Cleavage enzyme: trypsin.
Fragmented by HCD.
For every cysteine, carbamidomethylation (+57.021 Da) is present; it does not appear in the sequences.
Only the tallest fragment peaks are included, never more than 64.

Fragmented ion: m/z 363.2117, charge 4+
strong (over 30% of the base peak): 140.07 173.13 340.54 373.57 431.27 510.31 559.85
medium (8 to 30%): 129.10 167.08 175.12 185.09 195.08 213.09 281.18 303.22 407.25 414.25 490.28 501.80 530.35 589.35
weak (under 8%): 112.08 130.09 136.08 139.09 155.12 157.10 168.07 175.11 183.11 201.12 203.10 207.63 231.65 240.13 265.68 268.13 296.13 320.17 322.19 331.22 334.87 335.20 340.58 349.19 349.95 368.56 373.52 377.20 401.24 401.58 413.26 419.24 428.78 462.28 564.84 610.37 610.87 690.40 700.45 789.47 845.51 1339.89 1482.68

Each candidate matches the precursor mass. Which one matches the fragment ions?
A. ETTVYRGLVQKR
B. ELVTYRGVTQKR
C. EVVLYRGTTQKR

Answer: A
Matched b and y ions: 13 for A, 3 for B and 4 for C.

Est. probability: 99%
Fragment ions: y8++ 510.31; int TV-CO 173.13; y8+++ 340.54; y9+++ 373.57; y3 431.27; y9++ 559.85; y1 175.12; y2 303.22; int YRGL 490.28; y8-NH3++ 501.80; y3-NH3 414.25; y4 530.35; y10+++ 407.25; b2-H2O 213.09; imm Y 136.08; int TV 201.12; a2 203.10; y4++ 265.68; y10++ 13C 610.87; int YRG 377.20; int TV-H2O 183.11; y10++ 610.37; y3-H2O 413.26; y6 700.45; y3-NH3++ 207.63; y7++ 428.78; int YR 320.17; int VYR 419.24